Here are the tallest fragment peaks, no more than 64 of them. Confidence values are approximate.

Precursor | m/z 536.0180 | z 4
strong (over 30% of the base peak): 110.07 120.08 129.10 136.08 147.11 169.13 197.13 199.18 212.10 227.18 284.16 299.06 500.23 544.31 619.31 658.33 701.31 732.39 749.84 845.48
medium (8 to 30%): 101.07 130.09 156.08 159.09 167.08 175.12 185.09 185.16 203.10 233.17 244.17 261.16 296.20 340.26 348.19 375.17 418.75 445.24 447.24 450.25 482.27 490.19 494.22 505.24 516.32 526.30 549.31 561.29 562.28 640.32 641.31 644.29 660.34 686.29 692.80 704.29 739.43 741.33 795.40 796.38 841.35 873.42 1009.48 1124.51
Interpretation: FLSPVVPNYDN[Deamidated]VHPNYHK
Confidence: probable, 95%
Molecular formula: C100H141N25O28 | Bonds covered: 12 of 17
Fragment annotation: 110.07 (immonium H), 120.08 (immonium F), 129.10 (y1-18), 130.09 (y1-17), 136.08 (immonium Y), 147.11 (y1), 167.08 (internal-SP-18), 169.13 (internal-PV-28), 185.09 (internal-SP), 197.13 (internal-PV), 212.10 (internal-PN), 233.17 (a2), 261.16 (b2), 284.16 (internal-SPV), 296.20 (internal-PVV), 348.19 (b3), 375.17 (internal-PNY), 445.24 (b4), 490.19 (internal-PNYD), 500.23 (y12^3+), 505.24 (y8^2+), 516.32 (a5), 526.30 (b5-18), 544.31 (b5), 641.31 (y5-17), 644.29 (y10^2+), 658.33 (y5), 692.80 (y11-17^2+), 701.31 (y11^2+), 704.29 (internal-PNYDN[Deamidated]V), 741.33 (y12-17^2+), 749.84 (y12^2+), 795.40 (y6), 1009.48 (y8), 1124.51 (y9)

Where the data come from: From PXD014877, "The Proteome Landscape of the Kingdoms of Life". A survey of the proteomes of about 100 taxonomically diverse organisms from all kingdoms of life (bacteria, archaea, protists, fungi, plants, animals), measured with one standardized workflow using a microstructured chromatography column. Eukaryotic digests were split into 8 high-pH reversed-phase fractions, while prokaryotes were measured as single runs. The data are used to compare proteome composition across species and to train peptide property prediction. Sample conditions: organism: Gallus gallus; fraction: high-pH fraction 7. Digest: trypsin. Which instrument and fragmentation? Q Exactive and HCD.